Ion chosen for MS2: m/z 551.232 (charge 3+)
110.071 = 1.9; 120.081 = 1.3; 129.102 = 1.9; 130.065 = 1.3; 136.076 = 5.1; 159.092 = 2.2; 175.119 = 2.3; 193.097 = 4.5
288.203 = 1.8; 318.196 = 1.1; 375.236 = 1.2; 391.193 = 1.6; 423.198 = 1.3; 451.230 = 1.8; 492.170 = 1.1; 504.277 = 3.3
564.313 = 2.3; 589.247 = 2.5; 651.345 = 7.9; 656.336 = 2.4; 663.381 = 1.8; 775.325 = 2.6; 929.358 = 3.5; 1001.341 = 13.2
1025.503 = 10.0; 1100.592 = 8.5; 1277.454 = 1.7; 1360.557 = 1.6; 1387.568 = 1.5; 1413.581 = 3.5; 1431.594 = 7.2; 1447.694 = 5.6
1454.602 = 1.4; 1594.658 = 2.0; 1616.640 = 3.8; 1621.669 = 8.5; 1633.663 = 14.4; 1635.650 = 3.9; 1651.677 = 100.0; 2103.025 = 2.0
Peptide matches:
  GYAFNHSADFETVR + a calcium ion in place of two protons (+37.947 Da) (site open), probability 0.90
From protein: Actin-related protein 2 (ACTR2, P61160)
Position in protein: 201-214
Organism: Homo sapiens
Observed mass: 1650.674 Da
Matched peaks: 110.071 (Imm-H), 120.081 (Imm-F), 136.076 (Imm-Y), 175.119 (y1), 193.097 (a2), 375.236 (y3), 492.170 (b9-H2O^2), 504.277 (y4), 651.345 (y5), 1001.341 (b9), 1277.454 (b11), 1360.557 (y11), 1413.581 (y12-H2O), 1431.594 (y12), 1594.658 (y13), 1651.677 (prec)

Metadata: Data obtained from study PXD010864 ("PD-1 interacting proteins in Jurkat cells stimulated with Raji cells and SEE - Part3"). Organism: Homo sapiens. Affinity purification-mass spectrometry of Twin-Strep-tagged PD-1 expressed in Jurkat T cells to define the PD-1 interactome after contact with Raji B cells, with or without PD-L1 and the superantigen SEE. Cells were lysed before or 2 and 5 min after contact, with untagged PD-1 Jurkat cells as specificity controls, in three biological replicates. The runs here are peak lists from data-dependent runs used for spectral library building. The sample: strain: Jurkat T cells with Raji B cells; material: cell lysate; extract: Strep-Tactin affinity purification of PD-1 complexes. Digest: trypsin. Acquisition was done on Orbitrap Fusion Lumos. The peak lists were processed by MaxQuant, which moves fragments of known charge to their 1+ m/z.